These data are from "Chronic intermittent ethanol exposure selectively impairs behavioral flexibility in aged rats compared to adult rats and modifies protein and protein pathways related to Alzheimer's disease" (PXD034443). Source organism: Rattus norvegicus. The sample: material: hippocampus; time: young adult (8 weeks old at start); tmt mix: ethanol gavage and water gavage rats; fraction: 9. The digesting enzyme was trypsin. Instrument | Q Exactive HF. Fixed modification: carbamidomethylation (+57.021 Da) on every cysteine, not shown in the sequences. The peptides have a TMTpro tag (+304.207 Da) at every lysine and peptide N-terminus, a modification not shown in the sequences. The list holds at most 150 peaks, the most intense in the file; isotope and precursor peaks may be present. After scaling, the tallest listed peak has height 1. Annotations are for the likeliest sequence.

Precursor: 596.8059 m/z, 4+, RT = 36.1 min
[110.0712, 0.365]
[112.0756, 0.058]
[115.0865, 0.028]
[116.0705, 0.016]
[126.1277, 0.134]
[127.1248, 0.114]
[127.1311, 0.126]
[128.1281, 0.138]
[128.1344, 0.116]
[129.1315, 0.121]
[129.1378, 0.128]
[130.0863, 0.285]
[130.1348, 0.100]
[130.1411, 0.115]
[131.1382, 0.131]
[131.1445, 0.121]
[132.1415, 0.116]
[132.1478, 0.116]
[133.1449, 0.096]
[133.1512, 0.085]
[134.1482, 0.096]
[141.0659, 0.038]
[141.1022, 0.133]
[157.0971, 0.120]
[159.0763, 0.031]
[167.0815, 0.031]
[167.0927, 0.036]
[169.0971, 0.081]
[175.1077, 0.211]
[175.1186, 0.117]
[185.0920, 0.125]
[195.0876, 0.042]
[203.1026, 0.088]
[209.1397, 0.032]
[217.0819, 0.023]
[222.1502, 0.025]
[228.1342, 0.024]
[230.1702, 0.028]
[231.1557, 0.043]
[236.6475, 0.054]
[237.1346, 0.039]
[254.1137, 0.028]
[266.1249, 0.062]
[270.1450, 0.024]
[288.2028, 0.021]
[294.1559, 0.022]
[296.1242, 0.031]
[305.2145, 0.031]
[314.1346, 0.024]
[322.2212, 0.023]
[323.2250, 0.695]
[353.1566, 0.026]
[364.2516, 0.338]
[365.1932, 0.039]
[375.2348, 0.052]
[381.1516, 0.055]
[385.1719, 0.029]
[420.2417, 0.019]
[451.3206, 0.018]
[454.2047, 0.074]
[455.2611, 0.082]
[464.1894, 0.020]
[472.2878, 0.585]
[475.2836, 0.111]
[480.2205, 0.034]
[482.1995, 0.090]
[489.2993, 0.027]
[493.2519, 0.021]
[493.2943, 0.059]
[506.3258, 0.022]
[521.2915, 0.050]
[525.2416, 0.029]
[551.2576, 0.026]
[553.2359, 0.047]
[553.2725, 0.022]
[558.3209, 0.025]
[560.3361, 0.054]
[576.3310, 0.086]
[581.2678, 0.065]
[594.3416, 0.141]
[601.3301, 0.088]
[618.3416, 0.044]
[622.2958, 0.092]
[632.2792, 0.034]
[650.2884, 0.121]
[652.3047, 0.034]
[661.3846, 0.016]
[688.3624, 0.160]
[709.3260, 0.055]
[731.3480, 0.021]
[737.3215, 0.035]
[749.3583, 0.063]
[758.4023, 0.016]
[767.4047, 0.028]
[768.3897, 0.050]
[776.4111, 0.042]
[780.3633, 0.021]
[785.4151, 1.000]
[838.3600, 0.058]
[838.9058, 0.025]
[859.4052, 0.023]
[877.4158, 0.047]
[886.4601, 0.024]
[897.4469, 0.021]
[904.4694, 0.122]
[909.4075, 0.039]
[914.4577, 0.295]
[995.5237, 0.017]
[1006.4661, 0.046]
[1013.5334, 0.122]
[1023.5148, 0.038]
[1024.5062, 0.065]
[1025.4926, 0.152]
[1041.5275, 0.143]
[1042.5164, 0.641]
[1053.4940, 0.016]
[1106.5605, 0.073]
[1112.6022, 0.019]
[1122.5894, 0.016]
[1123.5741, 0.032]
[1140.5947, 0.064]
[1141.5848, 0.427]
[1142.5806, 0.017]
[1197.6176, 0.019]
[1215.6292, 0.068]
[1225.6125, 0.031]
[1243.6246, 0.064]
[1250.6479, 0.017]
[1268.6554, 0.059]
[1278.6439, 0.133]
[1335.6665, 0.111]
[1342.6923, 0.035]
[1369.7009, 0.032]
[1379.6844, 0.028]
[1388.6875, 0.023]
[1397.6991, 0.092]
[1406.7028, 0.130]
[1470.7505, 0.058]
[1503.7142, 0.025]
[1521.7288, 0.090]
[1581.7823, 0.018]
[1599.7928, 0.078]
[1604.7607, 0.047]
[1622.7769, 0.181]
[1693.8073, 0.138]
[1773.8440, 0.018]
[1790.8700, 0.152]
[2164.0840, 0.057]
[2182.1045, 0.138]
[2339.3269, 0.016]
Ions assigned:
mz,ion
110.0712,immonium H
126.1277,reporter
127.1248,reporter
127.1311,reporter
128.1281,reporter
128.1344,reporter
129.1315,reporter
129.1378,reporter
130.1348,reporter
130.1411,reporter
131.1382,reporter
131.1445,reporter
132.1415,reporter
132.1478,reporter
133.1449,reporter
133.1512,reporter
134.1482,reporter
141.1022,int. PA-CO
157.0971,int. SP-CO
167.0815,int. SP-H2O
167.0927,int. GH-CO
169.0971,int. PA
175.1186,y(1)
185.0920,int. SP
195.0876,int. GH
209.1397,int. HV-CO
217.0819,int. TD
228.1342,y(4)-NH3 2+
236.6475,y(4) 2+
237.1346,int. HV
266.1249,int. AGH
270.1450,int. PAT
288.2028,y(2)
294.1559,int. GHV
296.1242,int. EPS-H2O
305.2145,cleaved tag
314.1346,int. EPS
365.1932,int. HVQ
375.2348,y(3)
381.1516,int. DAGH
385.1719,int. PATD
455.2611,y(4)-NH3
472.2878,y(4)
489.2993,b(2)-H2O
576.3310,b(3)-H2O
594.3416,b(3)
601.3301,y(5)
688.3624,y(6)
767.4047,y(7)-H2O
768.3897,y(7)-NH3
785.4151,y(7)
914.4577,y(8)
1024.5062,y(9)-H2O
1025.4926,y(9)-NH3
1042.5164,y(9)
1106.5605,b(9)
1123.5741,y(10)-H2O
1141.5848,y(10)
1142.5806,y(10) M+1
1215.6292,a(10)
1225.6125,b(10)-H2O
1243.6246,b(10)
1278.6439,y(11)
1335.6665,y(12)
1342.6923,b(11)
1388.6875,y(13)-H2O
1406.7028,y(13)
1470.7505,b(12)
1503.7142,y(14)-H2O
1521.7288,y(14)
1581.7823,b(13)-H2O
1599.7928,b(13)
1604.7607,y(15)-H2O
1622.7769,y(15)
1693.8073,y(16)
1773.8440,y(17)-NH3
1790.8700,y(17)
Matches: {"TTSPATDAGHVQEPSEPSLR": 0.98}
Formula: C94[13C]7H163N27[15N]2O37 | Calculated monoisotopic mass: 2383.1940 Da | Precursor error: +0.2 ppm | Bond coverage: 17 of 19 | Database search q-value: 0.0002 | Protein match: Aminoacyl tRNA synthase complex-interacting multifunctional protein 2 (Aimp2, Q32PX2) | Species: Rattus norvegicus | Observed mass: 2383.194 Da